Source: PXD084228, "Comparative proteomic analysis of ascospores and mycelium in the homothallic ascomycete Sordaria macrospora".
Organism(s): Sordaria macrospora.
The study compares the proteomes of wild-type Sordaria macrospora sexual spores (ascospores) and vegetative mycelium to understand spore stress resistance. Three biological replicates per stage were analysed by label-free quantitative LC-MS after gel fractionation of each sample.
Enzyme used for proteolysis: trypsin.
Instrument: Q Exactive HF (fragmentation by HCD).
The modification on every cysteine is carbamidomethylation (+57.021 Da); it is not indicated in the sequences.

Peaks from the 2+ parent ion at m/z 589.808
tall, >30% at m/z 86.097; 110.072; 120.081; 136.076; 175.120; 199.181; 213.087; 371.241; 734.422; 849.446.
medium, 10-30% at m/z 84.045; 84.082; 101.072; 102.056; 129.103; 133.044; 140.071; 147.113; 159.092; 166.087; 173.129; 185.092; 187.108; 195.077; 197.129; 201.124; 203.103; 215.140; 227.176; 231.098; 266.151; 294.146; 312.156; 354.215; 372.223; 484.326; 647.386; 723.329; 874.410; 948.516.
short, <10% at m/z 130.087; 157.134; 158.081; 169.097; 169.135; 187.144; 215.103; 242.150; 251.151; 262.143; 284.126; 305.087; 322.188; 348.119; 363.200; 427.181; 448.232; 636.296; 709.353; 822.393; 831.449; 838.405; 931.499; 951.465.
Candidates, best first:
1) ETVDSYLPVR: confident
Formula: C52H83N13O18
Monoisotopic mass: 1177.5979 Da
Intensity explained: 57%
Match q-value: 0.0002
Observed mass: 1177.601 Da
Residues whose order the peaks leave open: E1-T2, P8-V9
Labelled peaks:
- 86.097: Imm-L/I
- 371.241: y_3+
- 849.446: y_7+
- 734.422: y_6+
- 136.076: Imm-Y
- 175.120: y_1+
- 213.087: b_2-H2O+
- 484.326: y_4+
- 647.386: y_5+
- 948.516: y_8+
- 187.108: int. VD-CO
- 201.124: int. TV
- 354.215: y_3-NH3+
- 231.098: b_2+
- 173.129: int. TV-CO
- 203.103: a_2+
- 197.129: int. PV
- 84.045: Imm-E-H2O
- 312.156: b_3-H2O+
- 102.056: a_1+
- 215.103: int. VD
- 169.135: int. PV-CO
- 931.499: y_8-NH3+
- 427.181: b_4-H2O+